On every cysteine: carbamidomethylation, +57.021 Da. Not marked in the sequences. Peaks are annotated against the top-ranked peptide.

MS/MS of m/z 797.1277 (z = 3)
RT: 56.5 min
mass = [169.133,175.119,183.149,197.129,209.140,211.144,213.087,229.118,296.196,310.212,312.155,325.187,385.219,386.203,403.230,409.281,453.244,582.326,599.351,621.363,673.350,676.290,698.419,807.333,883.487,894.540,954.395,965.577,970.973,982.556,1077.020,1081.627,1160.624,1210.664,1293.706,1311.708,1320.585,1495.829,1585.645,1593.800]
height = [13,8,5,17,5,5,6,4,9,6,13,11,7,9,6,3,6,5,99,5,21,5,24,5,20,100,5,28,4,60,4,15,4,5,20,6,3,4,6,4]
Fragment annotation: 403.230 -> y3 +QQK | 599.351 -> y5 +PV | 698.419 -> y6 +V | 894.540 -> y8 +PV | 965.577 -> y9 +A | 673.350 -> b6 | 883.487 -> b8 +PL | 982.556 -> b9 +V | 1081.627 -> b10 +V | 1210.664 -> b11 +E | 1311.708 -> b12 +T | 1495.829 -> b14 +LA | 385.219 -> y3-H2O | 386.203 -> y3-NH3 | 582.326 -> y5-NH3 | 1293.706 -> b12-H2O | 169.133 -> PV-CO internal | 183.149 -> PL-CO internal | 197.129 -> PV internal | 211.144 -> PL internal | 229.118 -> EV internal | 296.196 -> PVV internal | 310.212 -> PLV internal | 325.187 -> PVQ internal | 409.281 -> PLVV internal | 453.244 -> PVQQ internal
Ranking:
- KTEVSQPLVVETLAPVVPVQQK, probability 0.99
Mass error: -0.6 ppm
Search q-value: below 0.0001
Protein's organism: Schistosoma mansoni

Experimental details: In terms of species, the sample is from Schistosoma mansoni. Conditions of this sample: material: esophageal fragment; time: adult, 45 days after mouse infection. Cleavage enzyme: trypsin.